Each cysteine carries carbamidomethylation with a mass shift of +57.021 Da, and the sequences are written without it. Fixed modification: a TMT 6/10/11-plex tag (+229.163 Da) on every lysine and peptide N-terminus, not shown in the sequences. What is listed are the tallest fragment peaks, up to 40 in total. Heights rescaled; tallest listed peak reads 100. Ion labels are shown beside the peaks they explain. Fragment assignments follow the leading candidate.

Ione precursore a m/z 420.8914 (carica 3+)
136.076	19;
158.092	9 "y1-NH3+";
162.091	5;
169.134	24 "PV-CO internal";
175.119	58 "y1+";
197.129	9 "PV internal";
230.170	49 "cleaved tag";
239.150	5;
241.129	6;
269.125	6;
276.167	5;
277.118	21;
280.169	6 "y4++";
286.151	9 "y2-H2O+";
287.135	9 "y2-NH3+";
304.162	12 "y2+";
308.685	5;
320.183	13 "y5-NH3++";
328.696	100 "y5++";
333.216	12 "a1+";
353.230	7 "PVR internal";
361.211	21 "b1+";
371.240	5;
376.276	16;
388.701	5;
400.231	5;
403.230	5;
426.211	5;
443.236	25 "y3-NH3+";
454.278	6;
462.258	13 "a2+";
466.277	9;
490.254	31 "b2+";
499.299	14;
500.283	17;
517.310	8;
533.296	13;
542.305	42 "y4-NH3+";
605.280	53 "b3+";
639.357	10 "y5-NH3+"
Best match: MEDPVRER
Estimated probability: 99%
Could also be: n/a
Modifications: only the fixed ones
Calculated monoisotopic mass: 1259.6495 Da
Matched intensity: 74%
Protein: Ankyrin-2 (Ank2, Q8C8R3)
Protein's organism: Mus musculus
Neutral mass: 1259.652 Da
Order not shown by the fragments: V5-R6

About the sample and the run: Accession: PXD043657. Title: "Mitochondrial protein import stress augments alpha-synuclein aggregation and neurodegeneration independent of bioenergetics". Species: Mus musculus. Experimental condition: material: spinal cord, Triton X-100 insoluble fraction; extract: 0.5% Triton X-100 insoluble fraction. Proteolysis: trypsin. Note that the instrument was Orbitrap Fusion Lumos.